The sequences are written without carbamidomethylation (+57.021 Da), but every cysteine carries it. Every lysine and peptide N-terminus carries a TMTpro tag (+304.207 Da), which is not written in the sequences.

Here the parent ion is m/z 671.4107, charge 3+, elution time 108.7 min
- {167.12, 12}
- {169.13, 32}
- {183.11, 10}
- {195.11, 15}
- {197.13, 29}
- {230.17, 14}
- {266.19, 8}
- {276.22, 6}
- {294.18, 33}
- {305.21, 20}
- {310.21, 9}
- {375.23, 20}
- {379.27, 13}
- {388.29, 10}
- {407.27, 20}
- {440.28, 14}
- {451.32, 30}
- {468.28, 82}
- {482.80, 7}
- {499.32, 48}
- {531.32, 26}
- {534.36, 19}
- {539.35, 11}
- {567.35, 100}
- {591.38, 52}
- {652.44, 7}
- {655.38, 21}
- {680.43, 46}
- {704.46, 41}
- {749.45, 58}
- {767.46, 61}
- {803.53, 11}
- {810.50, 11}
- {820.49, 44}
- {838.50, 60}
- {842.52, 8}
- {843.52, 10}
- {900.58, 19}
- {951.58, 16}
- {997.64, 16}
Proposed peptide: YVISAIPPVLGM(+15.99)K [secure]
Formula: C82[13C]14H160N16[15N]4O23S
Theoretical neutral mass: 2011.2037 Da
Mass error: +3.3 ppm
Explained intensity: 91%
Protein match: Amine oxidase [flavin-containing] B (Maob, P19643)
Peak annotations: 451.32: y1, 655.38: y3, 482.80: y6++, 531.32: y7++, 468.28: b1, 567.35: b2, 680.43: b3, 767.46: b4, 838.50: b5, 951.58: b6, 534.36: y2-CH4SO, 591.38: y3-CH4SO, 704.46: y4-CH4SO, 803.53: y5-CH4SO, 900.58: y6-CH4SO, 997.64: y7-CH4SO, 499.32: y7-CH4SO++, 749.45: b4-H2O, 820.49: b5-H2O, 440.28: a1, 539.35: a2, 652.44: a3, 810.50: a5, 167.12: PP-CO internal, 169.13: PV-CO internal, 195.11: PP internal, 197.13: PV internal, 294.18: PPV internal, 310.21: PVL internal, 407.27: IPPV internal, 305.21: whole tag

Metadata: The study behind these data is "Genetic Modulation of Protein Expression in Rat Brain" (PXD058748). Organism: Rattus norvegicus. The sample: material: whole brain. The digest was prepared with trypsin. The mass spectrometer used was Orbitrap Fusion, with HCD as the fragmentation method.